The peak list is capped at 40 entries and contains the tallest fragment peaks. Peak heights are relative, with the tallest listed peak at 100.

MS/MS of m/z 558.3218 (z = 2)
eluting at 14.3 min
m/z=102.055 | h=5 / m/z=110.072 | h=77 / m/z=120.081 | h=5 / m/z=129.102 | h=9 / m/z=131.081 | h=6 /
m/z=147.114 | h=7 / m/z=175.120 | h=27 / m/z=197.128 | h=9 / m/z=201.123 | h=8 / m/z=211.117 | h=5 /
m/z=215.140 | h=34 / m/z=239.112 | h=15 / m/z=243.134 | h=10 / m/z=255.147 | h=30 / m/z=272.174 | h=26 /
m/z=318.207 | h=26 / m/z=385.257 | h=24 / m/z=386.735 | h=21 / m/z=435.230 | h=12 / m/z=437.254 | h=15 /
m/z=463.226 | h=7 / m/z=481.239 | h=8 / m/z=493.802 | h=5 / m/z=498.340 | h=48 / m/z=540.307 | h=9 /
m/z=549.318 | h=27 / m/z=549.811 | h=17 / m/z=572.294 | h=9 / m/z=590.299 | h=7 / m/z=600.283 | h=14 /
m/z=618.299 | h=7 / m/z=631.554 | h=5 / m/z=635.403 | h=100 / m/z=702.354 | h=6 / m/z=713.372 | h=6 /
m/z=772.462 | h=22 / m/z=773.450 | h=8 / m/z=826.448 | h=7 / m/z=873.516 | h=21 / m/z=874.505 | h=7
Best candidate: ELTHHLLPR [almost certain, 99%]
Mods: none
Molecular formula: C50H82N16O13
Calculated mass: 1114.6247 Da
Backbone bonds with an ion: 8 of 8
Organism: Saccharomyces cerevisiae
Precursor neutral mass: 1114.629 Da
Peptide ends: one end was not made by the enzyme
Order not shown by the fragments: none
Ions assigned: y1 175.12; y2 272.17; y3 385.26; y4 498.34; y5 635.40; y5^2+ 318.21; y6 772.46; y6^2+ 386.74; y7 873.52; y7^2+ 437.25; y8^2+ 493.80; b2 243.13; b4 481.24; b5 618.30; y2-17 255.15; b4-18 463.23; b5-18 600.28; b6-18 713.37; b7-18 826.45; a1 102.06; a2 215.14; precursor-18^2+ 549.32; precursor-17^2+ 549.81; Imm-H 110.07

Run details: The sample was prepared from Saccharomyces cerevisiae. Sample details: material: mitochondria; genotype: fmp40 deletion; method: Orbitrap Exploris 480, DDA positive mode. Digestion of the proteins employed trypsin. Peptide fragmentation: HCD.